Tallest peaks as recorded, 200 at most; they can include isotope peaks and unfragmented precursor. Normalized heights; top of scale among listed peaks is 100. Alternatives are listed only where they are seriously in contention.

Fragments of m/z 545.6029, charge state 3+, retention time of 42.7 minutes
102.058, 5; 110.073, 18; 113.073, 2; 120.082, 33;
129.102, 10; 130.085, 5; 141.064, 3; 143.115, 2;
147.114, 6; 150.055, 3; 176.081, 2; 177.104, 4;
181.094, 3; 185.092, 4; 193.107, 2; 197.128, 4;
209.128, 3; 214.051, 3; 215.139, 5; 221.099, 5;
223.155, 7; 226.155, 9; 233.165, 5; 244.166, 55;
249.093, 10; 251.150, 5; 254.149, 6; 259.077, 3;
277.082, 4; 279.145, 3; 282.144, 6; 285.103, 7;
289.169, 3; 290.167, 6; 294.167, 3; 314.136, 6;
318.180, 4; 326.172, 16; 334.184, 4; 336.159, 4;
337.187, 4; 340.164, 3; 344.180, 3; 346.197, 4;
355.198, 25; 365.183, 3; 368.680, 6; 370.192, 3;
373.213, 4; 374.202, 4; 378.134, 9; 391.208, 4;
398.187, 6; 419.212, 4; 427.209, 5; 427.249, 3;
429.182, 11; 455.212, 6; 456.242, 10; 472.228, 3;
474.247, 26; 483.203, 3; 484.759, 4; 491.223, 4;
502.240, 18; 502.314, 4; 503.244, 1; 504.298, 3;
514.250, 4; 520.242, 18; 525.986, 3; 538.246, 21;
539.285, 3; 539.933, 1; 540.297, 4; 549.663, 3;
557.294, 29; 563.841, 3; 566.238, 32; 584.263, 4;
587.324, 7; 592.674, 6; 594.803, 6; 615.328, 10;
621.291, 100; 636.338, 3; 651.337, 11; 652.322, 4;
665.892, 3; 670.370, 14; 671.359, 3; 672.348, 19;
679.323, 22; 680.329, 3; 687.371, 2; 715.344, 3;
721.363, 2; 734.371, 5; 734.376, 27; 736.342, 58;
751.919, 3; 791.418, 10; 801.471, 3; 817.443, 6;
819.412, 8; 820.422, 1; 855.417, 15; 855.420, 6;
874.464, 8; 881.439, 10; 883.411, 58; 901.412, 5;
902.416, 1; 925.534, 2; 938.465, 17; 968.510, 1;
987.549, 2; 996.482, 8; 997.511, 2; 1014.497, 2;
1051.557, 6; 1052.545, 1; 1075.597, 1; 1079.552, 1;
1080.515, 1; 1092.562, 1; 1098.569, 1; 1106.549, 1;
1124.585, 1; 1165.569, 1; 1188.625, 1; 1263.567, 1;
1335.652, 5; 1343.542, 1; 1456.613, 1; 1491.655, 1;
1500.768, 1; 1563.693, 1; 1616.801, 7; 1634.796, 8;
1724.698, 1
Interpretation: EGLM[Oxidation]HIGFITM[Oxidation]EPK 99%
Calculated monoisotopic mass: 1633.7844 Da | Mass error: +1.5 ppm | Backbone bonds with an ion: 11 of 13 | Measured neutral mass: 1633.787 Da | Residues the ladder does not order: E1-L3
Marked peaks: 110.073 (imm. H), 120.082 (imm. F), 129.102 (y1-H2O), 130.085 (y1-NH3), 147.114 (y1), 197.128 (internal-IT-H2O), 215.139 (internal-IT), 223.155 (internal-HI-CO), 226.155 (y2-H2O), 244.166 (y2), 251.150 (internal-HI), 282.144 (b3-H2O), 285.103 (internal-M[Oxidation]H), 318.180 (internal-IGF), 340.164 (b6-H2O(2+)), 355.198 (y3-H2O), 368.680 (b7-H2O(2+)), 373.213 (y3), 378.134 (internal-TM[Oxidation]E), 398.187 (internal-LM[Oxidation]H), 429.182 (b4-H2O), 456.242 (y4-CH4SO), 502.240 (y4-H2O), 503.244 (y4-H2O iso1), 520.242 (y4), 539.933 (prec-NH3(3+)), 557.294 (y5-CH4SO), 566.238 (b5-H2O), 594.803 (y10(2+)), 621.291 (y5), 679.323 (b6-H2O), 680.329 (b6-H2O iso1), 734.376 (y6), 736.342 (b7-H2O), 817.443 (y7-CH4SO), 874.464 (y8-CH4SO), 881.439 (y7), 883.411 (b8-H2O), 901.412 (b8), 902.416 (b8 iso1), 938.465 (y8), 987.549 (y9-CH4SO), 996.482 (b9-H2O), 1014.497 (b9), 1051.557 (y9), 1188.625 (y10), 1335.652 (y11), 1634.796 (prec)

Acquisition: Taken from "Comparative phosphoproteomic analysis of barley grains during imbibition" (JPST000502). Experimental condition: organism: Hordeum vulgare; strain: Golden Promise; material: embryo; extract: phosphopeptide enrichment (HAMMOC, titania). For digestion, trypsin was used. Spectra were acquired on TripleTOF 5600.